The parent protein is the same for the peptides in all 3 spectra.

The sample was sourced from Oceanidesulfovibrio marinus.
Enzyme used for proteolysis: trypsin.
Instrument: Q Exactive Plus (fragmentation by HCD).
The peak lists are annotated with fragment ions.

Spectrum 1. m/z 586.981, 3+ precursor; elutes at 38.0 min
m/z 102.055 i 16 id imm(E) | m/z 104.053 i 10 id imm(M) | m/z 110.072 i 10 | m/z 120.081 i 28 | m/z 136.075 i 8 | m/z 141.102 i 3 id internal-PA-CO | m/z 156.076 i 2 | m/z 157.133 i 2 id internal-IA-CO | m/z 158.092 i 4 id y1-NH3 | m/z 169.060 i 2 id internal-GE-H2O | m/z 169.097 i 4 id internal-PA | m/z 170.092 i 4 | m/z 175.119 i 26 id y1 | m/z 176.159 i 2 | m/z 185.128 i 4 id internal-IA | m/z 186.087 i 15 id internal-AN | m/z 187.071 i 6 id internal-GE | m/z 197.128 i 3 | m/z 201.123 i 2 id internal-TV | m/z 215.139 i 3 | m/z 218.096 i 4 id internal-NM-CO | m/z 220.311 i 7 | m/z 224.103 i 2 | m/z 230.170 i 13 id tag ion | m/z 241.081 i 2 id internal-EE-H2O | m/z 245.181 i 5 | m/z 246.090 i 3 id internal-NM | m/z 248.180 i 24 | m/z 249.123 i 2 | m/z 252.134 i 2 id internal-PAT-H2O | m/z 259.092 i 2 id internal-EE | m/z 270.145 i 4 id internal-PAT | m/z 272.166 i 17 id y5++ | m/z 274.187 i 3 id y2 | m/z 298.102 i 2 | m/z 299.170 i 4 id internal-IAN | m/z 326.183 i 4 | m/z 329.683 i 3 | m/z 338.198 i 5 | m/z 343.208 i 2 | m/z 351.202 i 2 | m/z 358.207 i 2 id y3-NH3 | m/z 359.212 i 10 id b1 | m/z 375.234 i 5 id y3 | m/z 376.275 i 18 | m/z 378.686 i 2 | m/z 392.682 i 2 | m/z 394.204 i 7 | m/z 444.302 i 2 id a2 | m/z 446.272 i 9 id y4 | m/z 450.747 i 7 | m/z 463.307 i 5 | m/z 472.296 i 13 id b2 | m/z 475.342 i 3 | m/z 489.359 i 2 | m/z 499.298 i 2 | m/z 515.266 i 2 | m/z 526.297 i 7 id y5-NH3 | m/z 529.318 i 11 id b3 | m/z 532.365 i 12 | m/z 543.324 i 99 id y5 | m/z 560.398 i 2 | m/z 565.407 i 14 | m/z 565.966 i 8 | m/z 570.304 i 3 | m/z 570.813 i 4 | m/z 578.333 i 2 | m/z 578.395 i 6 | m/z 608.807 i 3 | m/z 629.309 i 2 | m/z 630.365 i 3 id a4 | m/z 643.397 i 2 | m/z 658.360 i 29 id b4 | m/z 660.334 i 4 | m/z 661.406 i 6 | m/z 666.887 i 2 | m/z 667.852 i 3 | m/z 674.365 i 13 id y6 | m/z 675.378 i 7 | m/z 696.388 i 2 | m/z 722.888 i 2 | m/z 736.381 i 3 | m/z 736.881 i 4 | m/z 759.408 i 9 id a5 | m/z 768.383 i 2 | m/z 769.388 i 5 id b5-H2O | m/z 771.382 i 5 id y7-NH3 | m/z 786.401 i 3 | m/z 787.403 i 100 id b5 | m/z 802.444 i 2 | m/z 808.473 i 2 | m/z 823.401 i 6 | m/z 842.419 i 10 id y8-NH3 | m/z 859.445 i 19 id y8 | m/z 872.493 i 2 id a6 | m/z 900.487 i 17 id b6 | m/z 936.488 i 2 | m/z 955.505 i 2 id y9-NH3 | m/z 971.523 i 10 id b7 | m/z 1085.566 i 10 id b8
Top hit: (+229.16)-EIGEEIANMPATVR
Certainty: confident, 99%

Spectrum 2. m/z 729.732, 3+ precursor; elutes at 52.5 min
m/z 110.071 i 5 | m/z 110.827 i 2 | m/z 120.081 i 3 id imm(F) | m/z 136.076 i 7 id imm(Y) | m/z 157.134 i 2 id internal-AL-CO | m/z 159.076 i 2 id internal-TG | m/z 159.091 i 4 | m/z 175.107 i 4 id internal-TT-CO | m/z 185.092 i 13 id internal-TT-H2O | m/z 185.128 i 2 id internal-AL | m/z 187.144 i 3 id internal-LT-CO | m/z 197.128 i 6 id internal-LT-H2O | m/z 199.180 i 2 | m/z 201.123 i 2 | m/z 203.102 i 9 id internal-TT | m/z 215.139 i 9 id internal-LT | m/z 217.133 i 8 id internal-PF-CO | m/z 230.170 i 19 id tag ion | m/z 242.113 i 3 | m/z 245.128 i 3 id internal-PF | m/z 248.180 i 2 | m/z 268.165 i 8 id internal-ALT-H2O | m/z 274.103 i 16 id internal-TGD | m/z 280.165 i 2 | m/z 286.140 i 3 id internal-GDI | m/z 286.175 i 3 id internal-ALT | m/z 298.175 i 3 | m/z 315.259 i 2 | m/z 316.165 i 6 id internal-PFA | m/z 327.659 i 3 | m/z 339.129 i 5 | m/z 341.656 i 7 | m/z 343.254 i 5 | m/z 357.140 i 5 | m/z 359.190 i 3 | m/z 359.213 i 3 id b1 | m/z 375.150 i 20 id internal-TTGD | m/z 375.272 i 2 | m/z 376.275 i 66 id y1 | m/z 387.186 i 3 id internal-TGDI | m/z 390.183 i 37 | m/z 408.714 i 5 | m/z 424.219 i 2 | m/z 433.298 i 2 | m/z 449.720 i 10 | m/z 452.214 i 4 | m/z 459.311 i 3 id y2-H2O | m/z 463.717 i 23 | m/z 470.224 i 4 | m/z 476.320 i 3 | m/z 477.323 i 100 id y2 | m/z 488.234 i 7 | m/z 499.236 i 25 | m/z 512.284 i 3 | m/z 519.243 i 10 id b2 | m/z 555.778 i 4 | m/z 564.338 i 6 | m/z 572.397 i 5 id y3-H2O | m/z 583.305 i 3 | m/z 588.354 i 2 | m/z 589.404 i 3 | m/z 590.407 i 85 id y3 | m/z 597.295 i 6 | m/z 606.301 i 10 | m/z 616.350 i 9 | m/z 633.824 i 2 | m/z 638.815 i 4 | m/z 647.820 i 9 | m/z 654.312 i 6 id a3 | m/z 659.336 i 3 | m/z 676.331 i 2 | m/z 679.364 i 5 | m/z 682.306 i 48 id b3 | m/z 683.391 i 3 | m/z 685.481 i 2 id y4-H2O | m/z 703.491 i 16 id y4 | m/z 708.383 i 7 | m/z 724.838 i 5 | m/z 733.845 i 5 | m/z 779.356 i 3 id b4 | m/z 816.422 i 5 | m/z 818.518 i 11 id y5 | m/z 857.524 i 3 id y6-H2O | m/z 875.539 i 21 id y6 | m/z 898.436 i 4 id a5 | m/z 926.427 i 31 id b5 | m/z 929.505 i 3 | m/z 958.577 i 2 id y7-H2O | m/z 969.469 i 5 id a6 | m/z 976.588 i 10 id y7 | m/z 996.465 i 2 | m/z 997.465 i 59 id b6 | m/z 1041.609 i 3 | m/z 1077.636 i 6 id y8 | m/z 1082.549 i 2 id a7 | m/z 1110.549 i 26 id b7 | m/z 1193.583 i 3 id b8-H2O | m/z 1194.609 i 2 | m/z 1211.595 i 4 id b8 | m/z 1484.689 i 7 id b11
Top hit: (+229.16)-EC(+57.02)YPFALTTGDILTK(+229.16)
Certainty: confident, 99%
Likely interfering peptide: (+229.16)-LPENWM(+15.99)EILHDGMK(+229.16) (3+, m/z 729.72): y3 (564.34), y4 (679.36), b4 (683.39), y5 (816.42), y6 (929.51)

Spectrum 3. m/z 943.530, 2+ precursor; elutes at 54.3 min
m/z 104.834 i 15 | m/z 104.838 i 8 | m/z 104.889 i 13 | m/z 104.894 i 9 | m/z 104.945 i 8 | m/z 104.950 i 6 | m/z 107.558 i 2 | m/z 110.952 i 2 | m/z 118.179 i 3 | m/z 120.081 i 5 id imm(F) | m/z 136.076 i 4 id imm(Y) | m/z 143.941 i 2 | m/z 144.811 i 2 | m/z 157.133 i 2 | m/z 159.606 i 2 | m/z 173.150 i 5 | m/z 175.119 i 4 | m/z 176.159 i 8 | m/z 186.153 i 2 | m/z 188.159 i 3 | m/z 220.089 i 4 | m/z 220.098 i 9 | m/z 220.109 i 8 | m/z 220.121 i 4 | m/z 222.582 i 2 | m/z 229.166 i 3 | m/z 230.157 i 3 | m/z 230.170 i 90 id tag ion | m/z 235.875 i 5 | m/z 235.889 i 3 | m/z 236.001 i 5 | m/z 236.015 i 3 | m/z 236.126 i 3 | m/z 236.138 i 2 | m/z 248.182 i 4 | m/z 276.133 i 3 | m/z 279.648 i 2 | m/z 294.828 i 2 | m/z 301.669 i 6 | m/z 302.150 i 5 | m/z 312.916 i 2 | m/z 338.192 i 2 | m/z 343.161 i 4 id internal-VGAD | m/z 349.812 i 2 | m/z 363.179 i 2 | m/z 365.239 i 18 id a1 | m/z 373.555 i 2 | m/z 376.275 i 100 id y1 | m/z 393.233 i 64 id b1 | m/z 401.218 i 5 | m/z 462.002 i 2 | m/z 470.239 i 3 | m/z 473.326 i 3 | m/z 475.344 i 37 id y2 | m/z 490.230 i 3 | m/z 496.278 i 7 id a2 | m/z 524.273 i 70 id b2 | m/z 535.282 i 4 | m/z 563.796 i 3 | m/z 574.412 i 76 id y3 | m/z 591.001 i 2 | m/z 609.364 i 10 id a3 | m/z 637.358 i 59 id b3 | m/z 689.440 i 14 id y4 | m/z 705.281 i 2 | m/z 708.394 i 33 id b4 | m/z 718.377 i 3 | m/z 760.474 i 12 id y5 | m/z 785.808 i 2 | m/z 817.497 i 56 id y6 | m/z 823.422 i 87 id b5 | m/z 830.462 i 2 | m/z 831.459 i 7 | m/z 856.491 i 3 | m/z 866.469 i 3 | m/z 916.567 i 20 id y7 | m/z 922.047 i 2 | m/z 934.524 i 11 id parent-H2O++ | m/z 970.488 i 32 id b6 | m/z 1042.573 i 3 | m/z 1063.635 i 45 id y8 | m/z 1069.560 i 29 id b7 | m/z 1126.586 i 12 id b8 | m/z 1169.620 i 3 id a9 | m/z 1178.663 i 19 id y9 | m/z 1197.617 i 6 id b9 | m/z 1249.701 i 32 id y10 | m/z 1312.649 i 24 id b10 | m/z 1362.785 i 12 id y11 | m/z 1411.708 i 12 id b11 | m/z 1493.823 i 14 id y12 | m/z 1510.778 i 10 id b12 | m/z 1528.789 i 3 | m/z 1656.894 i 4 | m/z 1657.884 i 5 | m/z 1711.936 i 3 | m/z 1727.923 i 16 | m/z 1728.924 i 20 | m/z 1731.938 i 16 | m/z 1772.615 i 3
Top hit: (+229.16)-YMIADFVGADVVK(+229.16)
Certainty: confident, 99%

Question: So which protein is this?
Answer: CoA protein activase (DQK91_20115, A0A6P1ZAP5).

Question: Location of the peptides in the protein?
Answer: EIGEEIANMPATVR (370-383), YMIADFVGADVVK (395-407), ECYPFALTTGDILTK (1085-1099).

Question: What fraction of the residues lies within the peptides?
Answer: The peptides include 42 of the 1433 residues of the protein (3%).